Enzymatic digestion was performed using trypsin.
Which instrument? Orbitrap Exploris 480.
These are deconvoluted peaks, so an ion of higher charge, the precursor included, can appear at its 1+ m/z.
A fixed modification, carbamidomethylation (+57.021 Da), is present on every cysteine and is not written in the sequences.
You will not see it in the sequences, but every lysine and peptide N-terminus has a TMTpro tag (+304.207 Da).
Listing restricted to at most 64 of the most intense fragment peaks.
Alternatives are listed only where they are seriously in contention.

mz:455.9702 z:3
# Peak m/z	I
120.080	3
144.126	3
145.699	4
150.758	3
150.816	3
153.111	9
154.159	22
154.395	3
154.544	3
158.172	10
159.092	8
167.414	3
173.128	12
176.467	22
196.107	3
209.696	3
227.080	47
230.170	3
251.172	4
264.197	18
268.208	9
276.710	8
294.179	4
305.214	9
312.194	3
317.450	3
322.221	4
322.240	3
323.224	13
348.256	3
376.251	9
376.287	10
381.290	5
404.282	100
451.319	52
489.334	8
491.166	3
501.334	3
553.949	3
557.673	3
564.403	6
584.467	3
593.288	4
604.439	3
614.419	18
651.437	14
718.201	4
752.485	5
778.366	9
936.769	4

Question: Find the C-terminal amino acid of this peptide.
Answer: Lysine, i.e. K.

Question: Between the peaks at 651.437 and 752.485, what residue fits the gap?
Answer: Taking the difference yields 101.048, in agreement with threonine (T), residue mass 101.048.

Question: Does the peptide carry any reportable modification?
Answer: No, none.

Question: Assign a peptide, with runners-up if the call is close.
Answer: VPLTSLK
Est. probability: 0.99

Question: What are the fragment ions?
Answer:
| m/z | ion |
|---|---|
| 404.282 | b1 |
| 451.319 | y1 |
| 614.419 | b3 |
| 651.437 | y3 |
| 376.287 | a1 |
| 305.214 | cleaved tag |
| 564.403 | y2 |
| 752.485 | y4 |
| 294.179 | internal PLT-H2O |
| 312.194 | internal PLT |
| 501.334 | b2 |

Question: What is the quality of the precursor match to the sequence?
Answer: From the calculated m/z, 455.9702, an error of 0.0 ppm follows.